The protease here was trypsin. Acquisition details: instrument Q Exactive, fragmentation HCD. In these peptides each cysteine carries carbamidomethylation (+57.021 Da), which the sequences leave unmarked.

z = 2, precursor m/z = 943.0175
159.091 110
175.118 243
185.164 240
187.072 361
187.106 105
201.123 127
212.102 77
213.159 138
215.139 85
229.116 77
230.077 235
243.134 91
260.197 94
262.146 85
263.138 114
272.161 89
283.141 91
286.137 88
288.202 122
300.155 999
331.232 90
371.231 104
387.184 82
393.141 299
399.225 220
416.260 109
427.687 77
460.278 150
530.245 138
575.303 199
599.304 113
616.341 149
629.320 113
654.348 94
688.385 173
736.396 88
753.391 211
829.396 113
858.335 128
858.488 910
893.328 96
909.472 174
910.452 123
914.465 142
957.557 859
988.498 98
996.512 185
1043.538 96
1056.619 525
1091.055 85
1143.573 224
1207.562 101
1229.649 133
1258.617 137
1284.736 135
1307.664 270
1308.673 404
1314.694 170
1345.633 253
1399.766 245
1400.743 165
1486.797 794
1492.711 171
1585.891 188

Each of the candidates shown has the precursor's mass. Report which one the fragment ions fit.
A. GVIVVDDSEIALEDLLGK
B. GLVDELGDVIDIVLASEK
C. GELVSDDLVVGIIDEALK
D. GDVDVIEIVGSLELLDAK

C; GELVSDDLVVGIIDEALK. Matched fragment ions of the b and y series: 1 for A, 0 for B, 16 for C and 2 for D.

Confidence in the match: 0.90
Interpreted peaks: [(185.16, "int. LV-CO"), (187.07, "b2"), (187.11, "int. VS"), (201.12, "int. DL-CO"), (213.16, "int. LV"), (215.14, "int. EL-CO"), (229.12, "int. DL"), (243.13, "int. EL"), (260.20, "y2"), (272.16, "a3"), (300.16, "b3"), (331.23, "y3"), (371.23, "a4"), (399.23, "b4"), (460.28, "y4"), (575.30, "y5"), (688.39, "y6"), (829.40, "b8"), (858.49, "y8"), (910.45, "b9-H2O"), (957.56, "y9"), (1056.62, "y10"), (1284.74, "y12"), (1399.77, "y13"), (1486.80, "y14"), (1585.89, "y15")]